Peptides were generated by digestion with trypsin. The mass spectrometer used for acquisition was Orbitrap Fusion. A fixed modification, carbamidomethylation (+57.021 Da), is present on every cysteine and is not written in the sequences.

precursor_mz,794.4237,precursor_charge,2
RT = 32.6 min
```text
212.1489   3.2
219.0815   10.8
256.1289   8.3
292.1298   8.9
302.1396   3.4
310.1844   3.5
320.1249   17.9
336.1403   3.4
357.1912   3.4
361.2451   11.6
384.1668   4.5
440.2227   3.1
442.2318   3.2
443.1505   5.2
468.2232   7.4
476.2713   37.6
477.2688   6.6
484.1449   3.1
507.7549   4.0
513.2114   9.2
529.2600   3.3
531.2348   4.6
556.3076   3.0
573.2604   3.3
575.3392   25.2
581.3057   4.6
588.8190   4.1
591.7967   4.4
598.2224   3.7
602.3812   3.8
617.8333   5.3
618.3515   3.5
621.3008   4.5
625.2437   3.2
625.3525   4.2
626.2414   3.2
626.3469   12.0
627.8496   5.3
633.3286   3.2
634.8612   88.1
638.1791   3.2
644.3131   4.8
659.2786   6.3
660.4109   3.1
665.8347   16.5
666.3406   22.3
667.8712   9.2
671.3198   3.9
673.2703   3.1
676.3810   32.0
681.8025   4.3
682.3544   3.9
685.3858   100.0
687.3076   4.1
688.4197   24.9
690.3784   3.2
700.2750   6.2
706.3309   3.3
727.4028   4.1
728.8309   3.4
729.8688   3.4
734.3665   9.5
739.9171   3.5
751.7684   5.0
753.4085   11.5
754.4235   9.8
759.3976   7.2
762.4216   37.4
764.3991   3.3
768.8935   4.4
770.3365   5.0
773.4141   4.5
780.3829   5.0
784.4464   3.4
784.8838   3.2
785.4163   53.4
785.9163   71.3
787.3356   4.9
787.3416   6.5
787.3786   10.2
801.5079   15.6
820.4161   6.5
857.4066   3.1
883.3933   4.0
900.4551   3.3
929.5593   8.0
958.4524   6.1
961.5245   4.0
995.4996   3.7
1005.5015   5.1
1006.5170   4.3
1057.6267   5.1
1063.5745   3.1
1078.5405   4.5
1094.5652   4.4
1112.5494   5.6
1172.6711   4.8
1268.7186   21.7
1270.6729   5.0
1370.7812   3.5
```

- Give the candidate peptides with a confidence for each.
  AM(+15.99)TPNQQLLVDTIK
Posterior probability: 0.99

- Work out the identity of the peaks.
  685.39 y12++
634.86 y11++
785.92 prec-NH3++
785.42 prec-H2O++
476.27 y4+
762.42 prec-CH4SO++
676.38 y12-H2O++
575.34 y5+
688.42 y6+
1268.72 y11+
320.12 b3+
801.51 y7+
626.35 y11-NH3++
361.25 y3+
219.08 b2+
513.21 b5-H2O+
292.13 a3+
256.13 b3-CH4SO+
929.56 y8+
468.22 internal PNQQ
787.34 b7+
659.28 b6+
1057.63 y9+
581.31 internal PNQQL
1094.57 b10-H2O+
883.39 b8-NH3+
995.50 b9-H2O+

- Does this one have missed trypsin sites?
  Missed sites: 0.

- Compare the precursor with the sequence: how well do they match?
  By calculation the m/z is 794.4242, which means an error of -0.6 ppm.

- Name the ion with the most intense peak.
  Ion y12++ is the peak at m/z 685.3858: the last 12 residues (TPNQQLLVDTIK), charge 2+.